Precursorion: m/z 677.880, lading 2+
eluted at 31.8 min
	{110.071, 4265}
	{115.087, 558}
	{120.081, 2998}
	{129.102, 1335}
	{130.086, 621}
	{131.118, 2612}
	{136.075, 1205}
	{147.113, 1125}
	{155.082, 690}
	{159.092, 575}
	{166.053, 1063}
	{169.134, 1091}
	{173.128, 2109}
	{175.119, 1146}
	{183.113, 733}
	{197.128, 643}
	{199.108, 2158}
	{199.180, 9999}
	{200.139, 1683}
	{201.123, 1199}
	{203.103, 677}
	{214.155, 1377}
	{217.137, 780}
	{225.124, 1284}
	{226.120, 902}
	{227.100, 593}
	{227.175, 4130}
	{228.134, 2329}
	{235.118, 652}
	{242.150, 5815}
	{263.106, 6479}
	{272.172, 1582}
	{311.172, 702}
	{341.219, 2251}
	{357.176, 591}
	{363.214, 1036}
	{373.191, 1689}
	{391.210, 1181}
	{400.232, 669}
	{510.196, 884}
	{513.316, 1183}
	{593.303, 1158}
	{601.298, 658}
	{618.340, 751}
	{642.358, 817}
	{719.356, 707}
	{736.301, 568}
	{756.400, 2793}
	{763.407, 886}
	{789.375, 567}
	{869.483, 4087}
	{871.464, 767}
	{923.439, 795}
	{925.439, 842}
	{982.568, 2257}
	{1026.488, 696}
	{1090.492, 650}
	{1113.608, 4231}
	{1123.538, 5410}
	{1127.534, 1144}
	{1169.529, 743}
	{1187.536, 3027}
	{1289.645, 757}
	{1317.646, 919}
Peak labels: {"175.119": "y1 +R", "272.172": "y2 +P", "400.232": "y3 +Q", "513.316": "y4 +I", "642.358": "y5 +E", "756.400": "y6 +N", "869.483": "y7 +L", "982.568": "y8 +I", "1113.608": "y9 +M", "242.150": "b2 +LQ", "373.191": "b3 +M", "225.124": "b2-NH3", "214.155": "a2", "341.219": "ILN internal", "357.176": "LNE internal"}
Peptide matches:
1. LQMILNEIQPR [near certain, 99%]
PTMs: none | Chemical formula: C59H103N17O17S | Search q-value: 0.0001 | Source protein: tRNA (32-2'-O)-methyltransferase regulator THADA (THADA, Q6YHU6) | Location: 988-998 | Observed mass: 1353.745 Da | Order taken from the database: L1-Q2

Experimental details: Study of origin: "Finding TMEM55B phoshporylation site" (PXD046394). This sample is of Homo sapiens origin. Conditions of this sample: strain: U2OS; material: cells; genotype: TMEM55B wild type-GFP expression (adenovirus); extract: GFP pull-down, gel band, chymotrypsin digest. Which instrument and fragmentation? Orbitrap Fusion Lumos and HCD.